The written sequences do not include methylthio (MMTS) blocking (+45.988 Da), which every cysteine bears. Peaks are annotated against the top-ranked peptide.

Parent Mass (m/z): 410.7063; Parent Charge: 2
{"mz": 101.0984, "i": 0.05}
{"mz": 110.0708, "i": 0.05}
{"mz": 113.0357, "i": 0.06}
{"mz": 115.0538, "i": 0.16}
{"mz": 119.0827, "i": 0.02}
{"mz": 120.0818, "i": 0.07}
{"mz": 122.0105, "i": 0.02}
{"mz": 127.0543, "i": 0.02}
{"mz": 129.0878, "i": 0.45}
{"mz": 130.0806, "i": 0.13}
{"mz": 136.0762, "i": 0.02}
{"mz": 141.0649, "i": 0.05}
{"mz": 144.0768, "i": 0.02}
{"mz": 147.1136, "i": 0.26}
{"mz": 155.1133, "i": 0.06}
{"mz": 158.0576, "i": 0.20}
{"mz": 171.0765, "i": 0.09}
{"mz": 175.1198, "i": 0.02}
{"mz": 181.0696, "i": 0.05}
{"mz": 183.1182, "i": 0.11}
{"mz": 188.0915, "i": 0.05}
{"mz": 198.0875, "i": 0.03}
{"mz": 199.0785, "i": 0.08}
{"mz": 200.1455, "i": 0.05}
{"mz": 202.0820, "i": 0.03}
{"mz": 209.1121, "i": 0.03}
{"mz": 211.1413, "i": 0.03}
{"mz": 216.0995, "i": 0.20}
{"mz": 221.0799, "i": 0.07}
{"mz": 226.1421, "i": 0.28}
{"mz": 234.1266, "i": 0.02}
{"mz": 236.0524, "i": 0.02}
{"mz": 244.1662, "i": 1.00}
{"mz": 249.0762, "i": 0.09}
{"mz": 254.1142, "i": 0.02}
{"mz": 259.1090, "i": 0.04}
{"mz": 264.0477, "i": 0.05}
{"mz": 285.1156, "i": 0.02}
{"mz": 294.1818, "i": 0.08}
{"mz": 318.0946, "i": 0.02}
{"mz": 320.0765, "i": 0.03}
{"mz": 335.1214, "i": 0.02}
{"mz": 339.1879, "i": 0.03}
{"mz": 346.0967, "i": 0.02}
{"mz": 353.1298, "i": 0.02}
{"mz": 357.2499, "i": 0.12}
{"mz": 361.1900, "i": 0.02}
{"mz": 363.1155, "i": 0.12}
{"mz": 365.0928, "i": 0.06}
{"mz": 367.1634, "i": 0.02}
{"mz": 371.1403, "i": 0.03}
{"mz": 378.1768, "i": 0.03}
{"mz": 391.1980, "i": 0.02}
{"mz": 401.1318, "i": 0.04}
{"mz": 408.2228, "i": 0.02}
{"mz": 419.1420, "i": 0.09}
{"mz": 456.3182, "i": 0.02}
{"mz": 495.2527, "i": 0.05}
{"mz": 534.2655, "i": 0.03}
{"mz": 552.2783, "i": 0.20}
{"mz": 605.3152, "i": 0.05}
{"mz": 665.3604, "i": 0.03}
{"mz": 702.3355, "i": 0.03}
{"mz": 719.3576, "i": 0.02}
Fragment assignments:
  147.1136 y1 +K
  244.1662 y2 +P
  357.2499 y3 +I
  456.3182 y4 +V
  605.3152 y5 +C
  719.3576 y6 +N
  216.0995 b2 +TN
  365.0928 b3 +C
  702.3355 y6-NH3
  198.0875 b2-H2O
  363.1155 internal-NCV
Candidate peptides:
1) TNCVIPK: 99%
Error: -0.3 ppm; Explained intensity: 37%; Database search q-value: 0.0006; Measured neutral mass: 819.398 Da

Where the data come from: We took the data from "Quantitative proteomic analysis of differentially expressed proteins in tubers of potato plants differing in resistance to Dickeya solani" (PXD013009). Species of origin: Solanum tuberosum. The protein sample was treated with trypsin for digestion. Instrument: Q Exactive.